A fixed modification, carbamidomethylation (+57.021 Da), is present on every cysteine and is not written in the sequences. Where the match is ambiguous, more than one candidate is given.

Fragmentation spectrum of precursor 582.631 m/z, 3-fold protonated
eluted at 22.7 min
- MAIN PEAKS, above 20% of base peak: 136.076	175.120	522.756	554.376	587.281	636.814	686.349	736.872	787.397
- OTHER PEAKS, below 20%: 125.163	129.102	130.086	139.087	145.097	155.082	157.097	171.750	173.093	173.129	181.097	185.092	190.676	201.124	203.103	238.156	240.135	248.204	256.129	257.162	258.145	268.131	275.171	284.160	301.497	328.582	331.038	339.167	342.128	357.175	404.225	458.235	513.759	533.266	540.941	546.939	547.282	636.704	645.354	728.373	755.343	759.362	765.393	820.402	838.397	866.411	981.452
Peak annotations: 145.097 a2 | 155.082 b2-H2O | 173.093 b2 | 173.129 internal-TV-CO | 175.120 y1 | 185.092 internal-TT-H2O | 201.124 internal-TV | 203.103 internal-TT | 256.129 b3-H2O | 357.175 b4-H2O | 404.225 y4 | 458.235 y8 2+ | 513.759 y9-H2O 2+ | 522.756 y9 2+ | 533.266 y5 | 587.281 y10 2+ | 636.814 y11 2+ | 686.349 y12 2+ | 736.872 y13 2+ | 759.362 y7 | 787.397 y14 2+
Peptide matches:
1. ATTTVVEERPEEGTAR, probability 99%
Modifications: none
Chemical formula: C71H120N22O29
Share of listed intensity explained: 58%
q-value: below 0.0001
Order not shown by the fragments: A1-T2, P10-E11, G13-A15

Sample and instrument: In terms of species, the sample is from Streptomyces peucetius subsp. caesius. Digestion of the proteins employed trypsin. MS/MS on Q Exactive HF, fragmentation by HCD.